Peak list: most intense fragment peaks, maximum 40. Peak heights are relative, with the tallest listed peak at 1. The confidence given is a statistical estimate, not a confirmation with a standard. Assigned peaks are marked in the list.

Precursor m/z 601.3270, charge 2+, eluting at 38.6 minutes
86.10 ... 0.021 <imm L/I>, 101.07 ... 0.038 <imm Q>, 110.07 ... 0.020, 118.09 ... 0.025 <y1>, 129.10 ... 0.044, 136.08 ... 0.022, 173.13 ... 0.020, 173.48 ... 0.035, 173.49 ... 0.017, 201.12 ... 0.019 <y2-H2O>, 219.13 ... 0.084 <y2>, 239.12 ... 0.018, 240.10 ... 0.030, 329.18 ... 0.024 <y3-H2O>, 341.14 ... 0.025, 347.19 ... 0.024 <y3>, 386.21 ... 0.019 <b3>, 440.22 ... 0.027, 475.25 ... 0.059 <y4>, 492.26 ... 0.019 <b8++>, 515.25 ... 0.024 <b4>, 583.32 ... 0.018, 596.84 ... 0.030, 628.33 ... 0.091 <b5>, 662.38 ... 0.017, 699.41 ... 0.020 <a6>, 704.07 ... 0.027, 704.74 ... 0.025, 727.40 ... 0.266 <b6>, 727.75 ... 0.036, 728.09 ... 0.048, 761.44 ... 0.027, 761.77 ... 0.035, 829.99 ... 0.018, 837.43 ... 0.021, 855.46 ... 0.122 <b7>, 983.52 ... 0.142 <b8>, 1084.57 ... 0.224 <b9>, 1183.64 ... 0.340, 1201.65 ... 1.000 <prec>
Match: KQEELVQQTV
Estimated probability: 99%
Next best: -
Mods: none | Precursor error: +3.7 ppm | Share of listed intensity explained: 71% | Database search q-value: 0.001 | Taxon: Homo sapiens | Observed mass: 1200.639 Da | Stretches of unproven order: K1-E3

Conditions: Derived from Homo sapiens. Experimental condition: run type: fraction series; strain: SK-N-MC expressing HLA-A*02:01; material: cells; health: Ewing sarcoma; treatment: untreated; extract: HLA class I peptides (bb7.2 immunoprecipitation); fraction: 3. The peptides under study were measured in the absence of a protease digestion step. Spectrometer: Orbitrap Fusion.